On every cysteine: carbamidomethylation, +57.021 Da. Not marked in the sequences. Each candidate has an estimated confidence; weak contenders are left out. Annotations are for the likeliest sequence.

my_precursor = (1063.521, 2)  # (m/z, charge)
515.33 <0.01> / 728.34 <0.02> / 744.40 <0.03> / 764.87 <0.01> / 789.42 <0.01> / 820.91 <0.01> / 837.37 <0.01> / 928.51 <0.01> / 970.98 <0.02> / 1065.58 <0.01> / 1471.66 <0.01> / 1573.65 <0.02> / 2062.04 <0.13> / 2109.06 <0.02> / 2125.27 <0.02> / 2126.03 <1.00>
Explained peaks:
- y4, 515.33
- y7 +GGD, 744.40
- y9 +LA, 928.51
- y10 +H, 1065.58
- y14++, 820.91
- b7, 728.34
- p, 2126.03
Sequence: ADIEGLEM[+15.9949]WHLAGGDLNIR
Conf.: 90%
Mods: oxidation on M8
Molecular formula: C92H144N26O30S
Calculated mass: 2125.0262 Da
Matched intensity: 81%
Cleavages seen: 6 of 18
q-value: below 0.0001
Observed mass: 2125.027 Da
Residues whose order the peaks leave open: A1-G5, L6-E7, M8-W9, L11-A12, G13-D15, L16-R19

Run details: Proteolysis: trypsin. MS instrument: timsTOF Pro.